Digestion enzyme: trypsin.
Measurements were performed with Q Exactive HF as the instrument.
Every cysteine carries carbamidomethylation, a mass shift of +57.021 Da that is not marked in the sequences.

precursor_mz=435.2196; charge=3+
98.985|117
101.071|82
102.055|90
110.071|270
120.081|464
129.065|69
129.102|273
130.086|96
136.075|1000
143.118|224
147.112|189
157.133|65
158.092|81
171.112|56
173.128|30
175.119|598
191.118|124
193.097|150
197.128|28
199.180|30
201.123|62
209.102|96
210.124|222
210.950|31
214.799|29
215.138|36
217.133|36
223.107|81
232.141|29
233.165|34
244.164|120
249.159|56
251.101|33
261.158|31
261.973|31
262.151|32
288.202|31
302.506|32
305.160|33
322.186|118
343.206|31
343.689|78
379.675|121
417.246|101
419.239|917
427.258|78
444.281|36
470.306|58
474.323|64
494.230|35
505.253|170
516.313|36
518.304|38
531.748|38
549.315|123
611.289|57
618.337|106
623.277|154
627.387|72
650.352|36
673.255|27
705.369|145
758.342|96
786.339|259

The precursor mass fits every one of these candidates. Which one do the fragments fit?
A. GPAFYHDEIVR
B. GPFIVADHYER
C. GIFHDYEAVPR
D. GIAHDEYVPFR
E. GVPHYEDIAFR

Selected: D, GIAHDEYVPFR.

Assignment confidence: very high
Explained peaks: immonium Y = 136.075, y3 = 419.239, y1 = 175.119, immonium F = 120.081, immonium H = 110.071, b7 = 786.339, a2 = 143.118, y3(2+) = 210.124, b6 = 623.277, y2 = 322.186, int. AH = 209.102, a7 = 758.342, immonium E = 102.055, y1-17 = 158.092, b2 = 171.112, y4 = 518.304, y8(2+) = 531.748, b5 = 494.230, y2-17 = 305.160, int. VP = 197.128